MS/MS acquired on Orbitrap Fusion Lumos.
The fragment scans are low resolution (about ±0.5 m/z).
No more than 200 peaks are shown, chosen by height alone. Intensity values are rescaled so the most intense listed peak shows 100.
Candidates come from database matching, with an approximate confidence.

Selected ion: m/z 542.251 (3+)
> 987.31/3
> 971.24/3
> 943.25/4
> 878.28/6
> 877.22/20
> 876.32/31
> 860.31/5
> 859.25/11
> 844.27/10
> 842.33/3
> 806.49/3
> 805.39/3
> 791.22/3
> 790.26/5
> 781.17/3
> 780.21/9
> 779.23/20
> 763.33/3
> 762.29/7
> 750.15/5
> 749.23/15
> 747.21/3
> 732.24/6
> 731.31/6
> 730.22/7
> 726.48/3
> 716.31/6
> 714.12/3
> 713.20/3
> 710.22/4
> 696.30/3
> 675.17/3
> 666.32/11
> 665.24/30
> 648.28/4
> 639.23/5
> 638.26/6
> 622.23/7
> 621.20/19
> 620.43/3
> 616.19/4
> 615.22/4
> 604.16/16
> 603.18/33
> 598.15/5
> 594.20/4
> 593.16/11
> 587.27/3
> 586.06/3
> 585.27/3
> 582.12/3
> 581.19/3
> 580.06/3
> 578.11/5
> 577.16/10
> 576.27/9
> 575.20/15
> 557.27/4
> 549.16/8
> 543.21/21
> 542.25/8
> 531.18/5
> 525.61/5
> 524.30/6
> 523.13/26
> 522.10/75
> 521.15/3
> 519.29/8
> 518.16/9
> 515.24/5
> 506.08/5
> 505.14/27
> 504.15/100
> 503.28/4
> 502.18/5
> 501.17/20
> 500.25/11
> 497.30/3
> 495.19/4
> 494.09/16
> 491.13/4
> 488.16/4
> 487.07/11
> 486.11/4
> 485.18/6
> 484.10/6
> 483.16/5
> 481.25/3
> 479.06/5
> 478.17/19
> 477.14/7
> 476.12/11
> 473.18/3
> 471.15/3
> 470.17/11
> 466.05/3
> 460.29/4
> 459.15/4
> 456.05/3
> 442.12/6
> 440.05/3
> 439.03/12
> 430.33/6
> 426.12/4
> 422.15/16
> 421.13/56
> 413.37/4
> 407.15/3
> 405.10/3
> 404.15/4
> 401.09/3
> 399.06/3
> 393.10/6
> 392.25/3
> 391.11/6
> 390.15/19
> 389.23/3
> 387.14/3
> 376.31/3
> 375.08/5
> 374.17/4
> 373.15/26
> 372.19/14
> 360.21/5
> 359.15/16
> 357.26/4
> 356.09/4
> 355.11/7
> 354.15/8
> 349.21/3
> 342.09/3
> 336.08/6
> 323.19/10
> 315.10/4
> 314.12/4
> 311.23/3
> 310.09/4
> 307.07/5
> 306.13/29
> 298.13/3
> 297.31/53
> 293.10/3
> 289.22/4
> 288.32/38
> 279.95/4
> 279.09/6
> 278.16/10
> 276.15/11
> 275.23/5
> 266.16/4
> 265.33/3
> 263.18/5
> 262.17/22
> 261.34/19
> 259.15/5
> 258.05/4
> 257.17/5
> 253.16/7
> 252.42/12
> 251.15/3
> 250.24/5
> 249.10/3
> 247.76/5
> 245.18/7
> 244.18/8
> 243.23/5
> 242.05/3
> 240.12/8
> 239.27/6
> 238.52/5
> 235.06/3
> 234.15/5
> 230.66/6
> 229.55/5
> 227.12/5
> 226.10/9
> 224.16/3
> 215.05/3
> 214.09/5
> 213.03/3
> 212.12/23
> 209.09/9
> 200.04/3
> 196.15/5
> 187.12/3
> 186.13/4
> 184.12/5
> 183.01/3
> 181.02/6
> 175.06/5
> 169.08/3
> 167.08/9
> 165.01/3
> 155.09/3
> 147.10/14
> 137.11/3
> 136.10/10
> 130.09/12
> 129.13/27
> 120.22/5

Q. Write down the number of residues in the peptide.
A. 14 residues.

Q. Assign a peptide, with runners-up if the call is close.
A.
#1 [Ammonia-loss]-QGHDTVQPNFQQDK | 0.99

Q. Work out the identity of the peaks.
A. y1 147.10 | y2 262.17 | y3 390.15 | y4 518.16 | y5 665.24 | y6 779.23 | y7 876.32 | b2 169.08 | b3 306.13 | b4 421.13 | b5 522.10 | b6 621.20 | b7 749.23 | y3-NH3 373.15 | y4-NH3 501.17 | b5-H2O 504.15 | a3 278.16 | y10 2+ or b6-H2O 603.18 | y3-NH3 iso1 374.17 | y3 iso1 391.11 | b4 iso1 422.15 | y4-NH3 iso1 502.18 | b5 iso1 523.13 | b6 iso1 622.23 | y5 iso1 666.32 | b7 iso1 750.15 | y6 iso1 780.21 | y7 iso1 877.22

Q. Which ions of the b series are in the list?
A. b2, b3, b4, b5, b6 and b7.

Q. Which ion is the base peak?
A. What appears at m/z 504.15 is b5-H2O, namely the first 5 residues (QGHDT), charge 1+ after loss of water.

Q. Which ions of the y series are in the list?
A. y1, y2, y3, y4, y5, y6 and y7.